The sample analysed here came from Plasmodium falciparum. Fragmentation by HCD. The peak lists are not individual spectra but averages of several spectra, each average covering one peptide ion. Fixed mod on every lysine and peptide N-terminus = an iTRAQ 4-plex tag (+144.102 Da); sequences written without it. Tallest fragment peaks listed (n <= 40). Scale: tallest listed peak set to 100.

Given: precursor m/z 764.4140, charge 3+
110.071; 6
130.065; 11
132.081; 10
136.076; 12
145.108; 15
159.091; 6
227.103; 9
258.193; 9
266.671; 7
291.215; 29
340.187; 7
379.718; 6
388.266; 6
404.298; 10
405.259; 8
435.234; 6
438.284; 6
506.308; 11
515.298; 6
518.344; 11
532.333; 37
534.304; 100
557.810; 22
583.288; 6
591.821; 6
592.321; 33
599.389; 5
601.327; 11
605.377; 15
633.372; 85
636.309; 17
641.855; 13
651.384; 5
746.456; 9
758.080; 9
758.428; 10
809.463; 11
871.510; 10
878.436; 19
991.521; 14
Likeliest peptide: KDPELWGSVLLESNPYR (0.99)
Mods: only the fixed ones; Intensity explained: 40%; Backbone bonds with an ion: 9 of 16; Residues whose order the peaks leave open: K1-D2, P3-E4, W6-G7, L11-E12, S13-N14, P15-R17
Peak annotations:
110.071; 6 unassigned
130.065; 11 unassigned
132.081; 10 unassigned
136.076; 12 imm. Y
145.108; 15 intact tag
159.091; 6 imm. W
227.103; 9 unassigned
258.193; 9 unassigned
266.671; 7 b2(2+)
291.215; 29 unassigned
340.187; 7 int. PEL
379.718; 6 b4(2+)
388.266; 6 unassigned
404.298; 10 unassigned
405.259; 8 unassigned
435.234; 6 y3
438.284; 6 unassigned
506.308; 11 unassigned
515.298; 6 unassigned
518.344; 11 unassigned
532.333; 37 b2
534.304; 100 unassigned
557.810; 22 b7(2+)
583.288; 6 int. PELWG
591.821; 6 unassigned
592.321; 33 b8-18(2+)
599.389; 5 unassigned
601.327; 11 b8(2+)
605.377; 15 unassigned
633.372; 85 unassigned
636.309; 17 y5
641.855; 13 b9-18(2+)
651.384; 5 unassigned
746.456; 9 unassigned
758.080; 9 unassigned
758.428; 10 b4
809.463; 11 unassigned
871.510; 10 b5
878.436; 19 y7
991.521; 14 y8